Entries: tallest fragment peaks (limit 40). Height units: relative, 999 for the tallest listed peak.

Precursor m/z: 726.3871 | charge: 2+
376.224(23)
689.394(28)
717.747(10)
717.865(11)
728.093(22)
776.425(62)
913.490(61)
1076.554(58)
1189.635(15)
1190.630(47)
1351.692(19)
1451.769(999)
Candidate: VYIYHSSSGGLLR
Match confidence: 90%
Competing matches: n/a
Molecular formula: C66H102N18O19
Calculated mass: 1450.7569 Da
Precursor mass error: +1.9 ppm
Bond coverage: 5 of 12
Protein: Integrin alpha-3 (Itga3, Q62470)
Protein positions: 400-412
Organism: Mus musculus
Measured neutral mass: 1450.760 Da
Explained peaks: y7 at 689.394 | y8 +S at 776.425 | y9 +H at 913.490 | y10 +Y at 1076.554 | y11 +I at 1189.635 | b3 +VYI at 376.224 | prec-17^2 at 717.865 | prec at 1451.769

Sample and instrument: Species: Mus musculus. Protease used: trypsin. Spectrometer: timsTOF Pro. Processing: isotope clusters collapsed and converted to charge 1; other peaks left as measured.